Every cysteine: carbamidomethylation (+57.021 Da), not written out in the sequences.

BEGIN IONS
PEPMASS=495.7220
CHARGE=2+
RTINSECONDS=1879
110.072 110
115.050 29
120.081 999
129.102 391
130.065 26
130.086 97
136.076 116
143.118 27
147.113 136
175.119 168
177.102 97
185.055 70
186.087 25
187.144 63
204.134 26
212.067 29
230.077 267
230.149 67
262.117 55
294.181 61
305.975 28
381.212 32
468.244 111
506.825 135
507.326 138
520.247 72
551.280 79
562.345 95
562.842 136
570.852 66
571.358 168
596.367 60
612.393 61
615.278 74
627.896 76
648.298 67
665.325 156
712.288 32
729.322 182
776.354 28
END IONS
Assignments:
* 115.050 = b2
* 120.081 = Imm-F
* 129.102 = y1-H2O
* 130.086 = y1-NH3
* 147.113 = y1
* 262.117 = b3
* 294.181 = y2
* 381.212 = y3
* 468.244 = y4
* 551.280 = y5-CH4SO
* 615.278 = y5
* 665.325 = y6-CH4SO
* 729.322 = y6
Possible identities:
  GGFNM(ox)SSFK: near certain
Modified residues: oxidation on M5
Formula: C43H63N11O14S
Calculated mass: 989.4277 Da
Precursor mass error: +1.8 ppm
Intensity explained: 52%
Bond coverage: 7 of 8
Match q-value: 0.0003
Observed mass: 989.429 Da
Order not fixed by the main ion series: none

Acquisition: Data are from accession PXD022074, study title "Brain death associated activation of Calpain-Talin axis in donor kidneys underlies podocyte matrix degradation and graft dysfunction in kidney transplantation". This sample is of Homo sapiens origin. Proteins were proteolysed with trypsin. Mass spectrometer used: Q Exactive HF.